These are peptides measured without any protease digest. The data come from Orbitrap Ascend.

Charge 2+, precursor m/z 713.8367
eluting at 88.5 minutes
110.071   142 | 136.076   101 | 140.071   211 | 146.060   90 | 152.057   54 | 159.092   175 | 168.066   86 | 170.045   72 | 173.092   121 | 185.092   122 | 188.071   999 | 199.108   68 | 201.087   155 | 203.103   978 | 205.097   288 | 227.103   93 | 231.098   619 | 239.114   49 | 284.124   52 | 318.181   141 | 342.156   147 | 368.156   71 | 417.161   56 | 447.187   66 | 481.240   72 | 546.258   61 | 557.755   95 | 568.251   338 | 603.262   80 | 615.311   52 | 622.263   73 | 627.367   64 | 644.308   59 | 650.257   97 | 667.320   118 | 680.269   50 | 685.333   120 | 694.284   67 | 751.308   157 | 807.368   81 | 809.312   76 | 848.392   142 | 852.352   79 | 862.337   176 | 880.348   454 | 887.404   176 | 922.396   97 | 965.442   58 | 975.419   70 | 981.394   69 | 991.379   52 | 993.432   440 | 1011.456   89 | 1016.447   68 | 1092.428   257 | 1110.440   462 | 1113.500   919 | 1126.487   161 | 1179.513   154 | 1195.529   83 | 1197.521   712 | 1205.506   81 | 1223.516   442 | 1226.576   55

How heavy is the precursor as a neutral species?
Neutral mass = 2 × (m/z − 1.00728) = 1425.659 Da.

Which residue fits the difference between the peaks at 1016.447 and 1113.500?
Observed 97.053, residue mass 97.053, matched to proline (P).

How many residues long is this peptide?
Peptide length = 12 residues.

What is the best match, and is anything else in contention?
AEIPEGYVPEHW (0.99)

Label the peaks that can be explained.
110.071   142 [immonium H] | 136.076   101 [immonium Y] | 140.071   211 [n/a] | 146.060   90 [n/a] | 152.057   54 [n/a] | 159.092   175 [immonium W] | 168.066   86 [n/a] | 170.045   72 [n/a] | 173.092   121 [a2+] | 185.092   122 [n/a] | 188.071   999 [n/a] | 199.108   68 [n/a] | 201.087   155 [b2+] | 203.103   978 [n/a] | 205.097   288 [y1+] | 227.103   93 [n/a] | 231.098   619 [n/a] | 239.114   49 [n/a] | 284.124   52 [int(PEG)] | 318.181   141 [n/a] | 342.156   147 [y2+] | 368.156   71 [n/a] | 417.161   56 [n/a] | 447.187   66 [int(PEGY)] | 481.240   72 [n/a] | 546.258   61 [int(PEGYV)] | 557.755   95 [n/a] | 568.251   338 [y4+] | 603.262   80 [n/a] | 615.311   52 [n/a] | 622.263   73 [n/a] | 627.367   64 [n/a] | 644.308   59 [n/a] | 650.257   97 [n/a] | 667.320   118 [y5+] | 680.269   50 [n/a] | 685.333   120 [n/a] | 694.284   67 [n/a] | 751.308   157 [n/a] | 807.368   81 [n/a] | 809.312   76 [n/a] | 848.392   142 [n/a] | 852.352   79 [n/a] | 862.337   176 [n/a] | 880.348   454 [n/a] | 887.404   176 [y7+] | 922.396   97 [n/a] | 965.442   58 [n/a] | 975.419   70 [n/a] | 981.394   69 [n/a] | 991.379   52 [n/a] | 993.432   440 [n/a] | 1011.456   89 [n/a] | 1016.447   68 [y8+] | 1092.428   257 [n/a] | 1110.440   462 [n/a] | 1113.500   919 [y9+] | 1126.487   161 [n/a] | 1179.513   154 [n/a] | 1195.529   83 [n/a] | 1197.521   712 [n/a] | 1205.506   81 [n/a] | 1223.516   442 [n/a] | 1226.576   55 [y10+]
Likely interfering peptide: TEADYYHTELW, charge 2, m/z 714.31; its peaks: b2+ 231.10, y2+ 318.18, b4+ 417.16, y5+ 685.33, y6+ 848.39, b7+ 880.35, b8+ 981.39, y7+ 1011.46, b9+ 1110.44, y8+ 1126.49, y9+ 1197.52, b10+ 1223.52